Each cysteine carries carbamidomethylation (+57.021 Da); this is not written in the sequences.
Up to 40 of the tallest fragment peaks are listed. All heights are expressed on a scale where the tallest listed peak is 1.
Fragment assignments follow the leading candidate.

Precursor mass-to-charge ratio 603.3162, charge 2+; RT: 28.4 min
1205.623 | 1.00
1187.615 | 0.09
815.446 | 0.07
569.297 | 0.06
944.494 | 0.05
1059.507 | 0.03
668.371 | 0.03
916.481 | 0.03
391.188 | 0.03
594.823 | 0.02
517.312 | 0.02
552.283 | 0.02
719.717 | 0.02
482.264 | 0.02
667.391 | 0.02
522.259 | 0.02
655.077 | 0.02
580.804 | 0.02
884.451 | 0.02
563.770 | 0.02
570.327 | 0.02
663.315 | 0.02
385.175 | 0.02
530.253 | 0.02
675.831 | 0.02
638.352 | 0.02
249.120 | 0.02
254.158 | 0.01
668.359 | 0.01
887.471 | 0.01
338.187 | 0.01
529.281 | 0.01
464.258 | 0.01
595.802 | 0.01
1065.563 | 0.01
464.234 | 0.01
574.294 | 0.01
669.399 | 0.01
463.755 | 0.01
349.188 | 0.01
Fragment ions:
- y3 +EN[Deamidated]K, 391.188
- b2 +RP, 254.158
- b5 +TVN[Deamidated], 569.297
- b6 +V, 668.371
- b7 +F, 815.446
- b8 +E, 944.494
- b9 +N[Deamidated], 1059.507
- b9^2+, 530.253
- b3-17, 338.187
- b5-17, 552.283
- b8-17^2+, 464.234
- a8, 916.481
Rank 1: RPTVN[Deamidated]VFEN[Deamidated]K
Confidence: 0.90
Other possibilities: nothing close
Molecular formula: C53H84N14O18 | Calculated monoisotopic mass: 1204.6088 Da | Matched intensity: 20% | Bond coverage: 6 of 9 | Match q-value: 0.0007

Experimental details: Taxon: Chryseobacterium nematophagum. Conditions of this sample: material: culture supernatant (secreted proteins); genotype: wild type; time: overnight culture; extract: TCA precipitation. The protease here was trypsin. Instrument = timsTOF HT.